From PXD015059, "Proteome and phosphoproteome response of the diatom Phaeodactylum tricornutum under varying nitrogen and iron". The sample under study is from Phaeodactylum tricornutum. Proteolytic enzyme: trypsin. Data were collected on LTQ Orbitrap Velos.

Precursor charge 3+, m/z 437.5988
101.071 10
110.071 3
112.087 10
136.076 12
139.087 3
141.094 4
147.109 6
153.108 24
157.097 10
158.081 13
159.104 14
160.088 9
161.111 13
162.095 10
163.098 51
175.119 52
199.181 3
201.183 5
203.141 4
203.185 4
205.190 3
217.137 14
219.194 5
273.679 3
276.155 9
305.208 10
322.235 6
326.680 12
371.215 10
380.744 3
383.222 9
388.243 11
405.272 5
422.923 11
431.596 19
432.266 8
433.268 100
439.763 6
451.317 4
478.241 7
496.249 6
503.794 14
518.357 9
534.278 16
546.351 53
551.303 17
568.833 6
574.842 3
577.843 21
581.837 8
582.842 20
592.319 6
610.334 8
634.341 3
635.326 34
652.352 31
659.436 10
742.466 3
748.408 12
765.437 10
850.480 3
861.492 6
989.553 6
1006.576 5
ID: [+304.2054]-QLLTYGRR - 99%
Modifications: an iTRAQ 8-plex tag on the N-terminus
Elemental formula: C51[13C]7H99N18[15N]O15
Theoretical neutral mass: 1309.7773 Da
Matched intensity: 58%
Taxon: Phaeodactylum tricornutum
Measured neutral mass: 1309.775 Da
Residues the ladder does not order: G6-R7
Interpreted peaks:
175.119  y1+
388.243  y3+
551.303  y4+
276.155  y4++
652.352  y5+
326.680  y5++
765.437  y6+
383.222  y6++
439.763  y7++
433.268  b1+
546.351  b2+
659.436  b3+
568.833  b7++
371.215  y3-NH3+
534.278  y4-NH3+
634.341  y5-H2O+
635.326  y5-NH3+
748.408  y6-NH3+
861.492  y7-NH3+
742.466  b4-H2O+
405.272  a1+
518.357  a2+
431.596  prec-H2O+++
478.241  internal TYGR
101.071  immonium Q
112.087  immonium R-NH3
136.076  immonium Y